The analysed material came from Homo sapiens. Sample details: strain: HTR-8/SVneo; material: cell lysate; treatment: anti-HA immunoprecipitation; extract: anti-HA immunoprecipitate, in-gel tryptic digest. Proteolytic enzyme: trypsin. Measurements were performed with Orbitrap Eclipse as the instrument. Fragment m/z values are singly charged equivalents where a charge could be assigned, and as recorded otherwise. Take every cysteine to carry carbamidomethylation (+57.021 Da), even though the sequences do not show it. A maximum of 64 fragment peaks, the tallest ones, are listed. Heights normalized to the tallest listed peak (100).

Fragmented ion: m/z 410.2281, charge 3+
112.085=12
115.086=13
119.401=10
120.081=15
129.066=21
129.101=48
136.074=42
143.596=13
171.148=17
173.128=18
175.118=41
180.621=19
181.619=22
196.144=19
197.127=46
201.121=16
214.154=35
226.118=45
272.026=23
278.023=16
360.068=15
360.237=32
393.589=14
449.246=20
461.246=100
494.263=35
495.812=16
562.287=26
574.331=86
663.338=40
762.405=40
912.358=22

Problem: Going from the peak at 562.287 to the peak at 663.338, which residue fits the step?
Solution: That is a gap of 101.051, so it matches threonine (T) (residue mass 101.048).

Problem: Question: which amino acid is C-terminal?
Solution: R, that is, arginine.

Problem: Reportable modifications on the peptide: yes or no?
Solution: No, there is none to report.

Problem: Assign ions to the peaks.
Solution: 175.118 [y1 +R], 360.237 [y3 +GK], 180.621 [y3²⁺], 562.287 [y5 +SD], 663.338 [y6 +T], 762.405 [y7 +V], 494.263 [y9²⁺ +PQ], 143.596 [y2-NH3²⁺], 449.246 [b4-H2O], 214.154 [a2], 112.085 [R-NH3 immonium]

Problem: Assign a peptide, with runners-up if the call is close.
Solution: QIPQVTSDGKR (99%)

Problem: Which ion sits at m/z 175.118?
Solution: It is y1 at m/z 175.118: the last residue (R), charge 1+.

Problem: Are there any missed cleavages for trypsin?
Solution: Total missed: 1 (after K10).